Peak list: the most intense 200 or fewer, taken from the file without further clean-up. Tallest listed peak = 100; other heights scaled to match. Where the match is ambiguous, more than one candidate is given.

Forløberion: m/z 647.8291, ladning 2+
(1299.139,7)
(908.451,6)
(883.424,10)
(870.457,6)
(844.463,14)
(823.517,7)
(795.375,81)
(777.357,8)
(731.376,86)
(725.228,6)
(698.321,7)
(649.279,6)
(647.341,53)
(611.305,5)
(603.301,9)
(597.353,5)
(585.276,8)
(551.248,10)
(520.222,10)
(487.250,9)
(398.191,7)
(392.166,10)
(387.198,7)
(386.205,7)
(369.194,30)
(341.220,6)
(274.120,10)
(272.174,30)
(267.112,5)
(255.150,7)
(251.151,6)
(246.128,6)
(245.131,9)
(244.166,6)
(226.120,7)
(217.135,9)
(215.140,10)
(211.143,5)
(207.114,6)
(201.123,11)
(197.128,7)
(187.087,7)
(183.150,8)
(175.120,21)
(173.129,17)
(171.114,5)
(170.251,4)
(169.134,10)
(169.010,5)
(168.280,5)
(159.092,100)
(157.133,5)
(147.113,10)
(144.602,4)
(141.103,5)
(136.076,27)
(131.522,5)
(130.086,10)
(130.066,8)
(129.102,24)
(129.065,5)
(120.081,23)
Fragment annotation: 147.113 y1+ +K, 551.248 y4+ +M[Oxidation]QE, 698.321 y5+ +F, 795.375 y6+ +P, 398.191 y6++, 908.451 y7+ +I, 201.123 b2+ +IS, 387.198 b3+ +W, 129.102 y1-H2O+, 130.086 y1-NH3+, 386.205 y3-H2O+, 487.250 y4-CH4SO+, 731.376 y6-CH4SO+, 777.357 y6-H2O+, 369.194 b3-H2O+, 173.129 a2+, 183.150 IP-CO internal, 211.143 IP internal, 217.135 PF-CO internal, 245.131 PF internal, 274.120 SW internal, 392.166 PFM[Oxidation] internal, 520.222 PFM[Oxidation]Q internal, 120.081 F immonium, 159.092 W immonium
Putative peptide: ISWIPFM[Oxidation]QEK (0.99)
Elemental formula: C61H91N13O16S
Calculated monoisotopic mass: 1293.6427 Da
Share of listed intensity explained: 60%
Bonds covered: 6 of 9
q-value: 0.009
Neutral mass: 1293.644 Da

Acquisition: Species in the dataset: Homo sapiens and Mus musculus. The sample was digested using trypsin. The peptides were measured on Orbitrap Fusion Lumos. Processing: isotope clusters collapsed and converted to charge 1; other peaks left as measured.